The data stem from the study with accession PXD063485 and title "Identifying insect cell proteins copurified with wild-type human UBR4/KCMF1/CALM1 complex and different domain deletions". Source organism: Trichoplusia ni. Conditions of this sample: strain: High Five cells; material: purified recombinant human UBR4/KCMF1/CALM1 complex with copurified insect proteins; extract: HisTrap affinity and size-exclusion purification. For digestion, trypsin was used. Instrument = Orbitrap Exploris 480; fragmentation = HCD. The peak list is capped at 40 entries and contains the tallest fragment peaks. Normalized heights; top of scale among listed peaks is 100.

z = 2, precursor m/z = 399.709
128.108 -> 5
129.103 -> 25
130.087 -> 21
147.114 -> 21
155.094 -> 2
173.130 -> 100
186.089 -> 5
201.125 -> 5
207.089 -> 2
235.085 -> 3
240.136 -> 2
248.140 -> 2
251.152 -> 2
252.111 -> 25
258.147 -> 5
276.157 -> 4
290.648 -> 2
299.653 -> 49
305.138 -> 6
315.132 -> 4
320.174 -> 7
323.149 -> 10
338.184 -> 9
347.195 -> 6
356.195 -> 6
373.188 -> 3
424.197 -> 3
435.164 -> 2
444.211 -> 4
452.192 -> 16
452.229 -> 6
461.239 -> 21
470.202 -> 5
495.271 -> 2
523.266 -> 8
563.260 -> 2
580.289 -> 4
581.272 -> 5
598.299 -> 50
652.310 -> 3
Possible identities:
#1 SIHNAEK - 99%
Modified residues: none; Monoisotopic mass: 797.4032 Da; Explained intensity: 92%
Annotation:
128.108 -> 5 <unassigned>
129.103 -> 25 <y1-H2O>
130.087 -> 21 <y1-NH3>
147.114 -> 21 <y1>
155.094 -> 2 <unassigned>
173.130 -> 100 <a2>
186.089 -> 5 <int NA>
201.125 -> 5 <b2>
207.089 -> 2 <unassigned>
235.085 -> 3 <unassigned>
240.136 -> 2 <unassigned>
248.140 -> 2 <unassigned>
251.152 -> 2 <int IH>
252.111 -> 25 <int HN>
258.147 -> 5 <y2-H2O>
276.157 -> 4 <y2>
290.648 -> 2 <y5-H2O^2>
299.653 -> 49 <y5^2>
305.138 -> 6 <unassigned>
315.132 -> 4 <int NAE>
320.174 -> 7 <b3-H2O>
323.149 -> 10 <int HNA>
338.184 -> 9 <b3>
347.195 -> 6 <y3>
356.195 -> 6 <y6^2>
373.188 -> 3 <unassigned>
424.197 -> 3 <unassigned>
435.164 -> 2 <unassigned>
444.211 -> 4 <y4-NH3>
452.192 -> 16 <int HNAE>
452.229 -> 6 <b4>
461.239 -> 21 <y4>
470.202 -> 5 <unassigned>
495.271 -> 2 <a5>
523.266 -> 8 <b5>
563.260 -> 2 <unassigned>
580.289 -> 4 <y5-H2O>
581.272 -> 5 <y5-NH3>
598.299 -> 50 <y5>
652.310 -> 3 <b6>